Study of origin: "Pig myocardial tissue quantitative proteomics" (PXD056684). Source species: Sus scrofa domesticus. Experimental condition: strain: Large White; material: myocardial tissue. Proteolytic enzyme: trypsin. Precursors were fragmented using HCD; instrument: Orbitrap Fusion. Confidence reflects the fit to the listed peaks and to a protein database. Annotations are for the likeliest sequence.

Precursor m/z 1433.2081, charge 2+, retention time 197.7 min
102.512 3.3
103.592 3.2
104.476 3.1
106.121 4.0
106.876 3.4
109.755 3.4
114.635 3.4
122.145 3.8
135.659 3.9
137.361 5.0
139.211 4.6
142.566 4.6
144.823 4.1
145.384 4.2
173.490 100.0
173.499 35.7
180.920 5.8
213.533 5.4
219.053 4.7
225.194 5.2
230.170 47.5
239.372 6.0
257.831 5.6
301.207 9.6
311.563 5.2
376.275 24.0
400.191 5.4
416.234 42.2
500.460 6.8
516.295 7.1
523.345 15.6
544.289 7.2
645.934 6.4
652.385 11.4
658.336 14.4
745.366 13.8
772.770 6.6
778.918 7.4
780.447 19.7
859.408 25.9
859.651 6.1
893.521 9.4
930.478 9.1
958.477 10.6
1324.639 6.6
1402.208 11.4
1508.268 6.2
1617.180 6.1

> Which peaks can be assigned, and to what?
376.275 y1 +K(tmt)
523.345 y2 +F
652.385 y3 +E
780.447 y4 +Q
893.521 y5 +I
301.207 b1 +(tmt)-A
416.234 b2 +D
544.289 b4 +GA
658.336 b5 +N
745.366 b6 +S
859.408 b7 +N
958.477 b8 +V
516.295 a4
930.478 a8
230.170 tag ion

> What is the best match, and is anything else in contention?
(tmt)-ADGANSNVFSM(ox)FEQTQIQEFK(tmt)
Certainty: 99%
Alternative assignments: none

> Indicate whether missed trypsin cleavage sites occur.
It has none.

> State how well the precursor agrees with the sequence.
Calc. m/z 1433.2101, error -1.4 ppm.

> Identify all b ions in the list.
b1, b2, b4, b5, b6, b7 and b8.

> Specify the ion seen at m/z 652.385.
Identity of m/z 652.385: y3 - the last 3 residues (EFK), charge 1+.